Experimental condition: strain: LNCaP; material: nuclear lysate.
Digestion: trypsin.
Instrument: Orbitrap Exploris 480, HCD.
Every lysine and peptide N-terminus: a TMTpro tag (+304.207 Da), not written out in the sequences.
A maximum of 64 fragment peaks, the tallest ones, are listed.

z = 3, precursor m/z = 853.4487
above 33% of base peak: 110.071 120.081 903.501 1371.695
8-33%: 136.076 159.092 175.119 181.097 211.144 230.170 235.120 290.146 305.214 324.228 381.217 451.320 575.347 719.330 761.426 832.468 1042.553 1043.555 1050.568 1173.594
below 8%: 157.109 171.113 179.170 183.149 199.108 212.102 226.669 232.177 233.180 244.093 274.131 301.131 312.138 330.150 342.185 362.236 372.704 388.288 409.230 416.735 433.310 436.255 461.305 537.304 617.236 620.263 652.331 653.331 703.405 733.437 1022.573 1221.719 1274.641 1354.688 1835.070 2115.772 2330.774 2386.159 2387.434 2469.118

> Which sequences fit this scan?
GVNWAAFHPTMPLIVSGADDR
Match probability: 99%

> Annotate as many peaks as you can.
110.07: immonium H, 120.08: immonium F, 1371.70: y13+, 903.50: b6+, 175.12: y1+, 290.15: y2+, 575.35: b3+, 159.09: immonium W, 832.47: b5+, 1043.56: y10+ isotope, 1042.55: y10+, 761.43: b4+, 305.21: cleaved tag, 719.33: y7+, 1050.57: b7+, 235.12: int. HP, 211.14: int. PL, 181.10: int. PT-H2O, 324.23: int. PLI, 1173.59: y11+, 461.31: b2+, 183.15: int. PL-CO, 1022.57: a7+, 620.26: y6+, 199.11: int. PT, 171.11: int. PT-CO, 733.44: a4+, 342.19: int. MPL, 1274.64: y12+, 244.09: int. GAD, 433.31: a2+, 157.11: y1-H2O+, 362.24: b1+, 312.14: int. PTM-H2O, 330.15: int. PTM, 301.13: int. NW

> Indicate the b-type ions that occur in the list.
b1, b2, b3, b4, b5, b6 and b7.

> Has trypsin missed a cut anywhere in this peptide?
No missed sites.

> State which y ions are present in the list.
y1, y2, y6, y7, y10, y11, y12 and y13.